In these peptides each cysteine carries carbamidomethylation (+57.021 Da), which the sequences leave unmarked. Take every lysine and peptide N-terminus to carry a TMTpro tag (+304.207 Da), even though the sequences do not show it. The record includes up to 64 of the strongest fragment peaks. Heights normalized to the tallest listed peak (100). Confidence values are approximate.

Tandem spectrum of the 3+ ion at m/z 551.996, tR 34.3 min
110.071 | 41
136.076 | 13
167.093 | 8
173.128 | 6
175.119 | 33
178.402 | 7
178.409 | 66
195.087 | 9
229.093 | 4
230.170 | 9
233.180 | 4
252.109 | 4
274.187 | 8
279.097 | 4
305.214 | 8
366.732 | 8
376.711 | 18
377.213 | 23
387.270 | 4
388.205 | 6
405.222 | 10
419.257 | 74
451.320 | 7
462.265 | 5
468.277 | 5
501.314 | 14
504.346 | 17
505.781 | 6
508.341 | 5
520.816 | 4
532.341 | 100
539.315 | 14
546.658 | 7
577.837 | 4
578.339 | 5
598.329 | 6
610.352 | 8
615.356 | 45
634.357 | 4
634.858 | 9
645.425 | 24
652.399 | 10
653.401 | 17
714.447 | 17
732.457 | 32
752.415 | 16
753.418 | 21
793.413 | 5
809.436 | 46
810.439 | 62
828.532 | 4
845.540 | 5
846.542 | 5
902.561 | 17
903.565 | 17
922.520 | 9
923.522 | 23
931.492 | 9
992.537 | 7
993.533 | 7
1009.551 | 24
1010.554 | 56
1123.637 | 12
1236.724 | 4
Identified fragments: 110.071: imm. H | 167.093: internal-GH-CO | 175.119: y(1) | 195.087: internal-GH | 229.093: internal-NN | 252.109: internal-HN | 274.187: y(2) | 305.214: whole tag | 376.711: y(6)^2+ | 387.270: y(3) | 405.222: y(7)^2+ | 419.257: b(1) | 501.314: y(4) | 504.346: a(2) | 532.341: b(2) | 598.329: y(5)-NH3 | 615.356: y(5) | 634.357: b(9)^2+ | 645.425: b(3) | 714.447: b(4)-H2O | 732.457: b(4) | 752.415: y(6) | 809.436: y(7) | 845.540: b(5) | 902.561: b(6) | 903.565: b(6) isotope | 922.520: y(8) | 1009.551: y(9)
Call: NLLSLGHNNIVR
Confidence: almost certain
Competing matches: none
PTMs: only the fixed ones | Chemical formula: C66[13C]7H125N21[15N]2O20 | Bond coverage: 11 of 11 | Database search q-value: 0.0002 | Taxon: Homo sapiens | Precursor neutral mass: 1652.966 Da | Order taken from the database: none

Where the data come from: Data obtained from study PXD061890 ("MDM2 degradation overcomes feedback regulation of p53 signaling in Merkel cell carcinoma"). The sample under study is from Homo sapiens. The protease used was trypsin. Fragmentation was carried out by HCD, with Orbitrap Fusion Lumos as the instrument.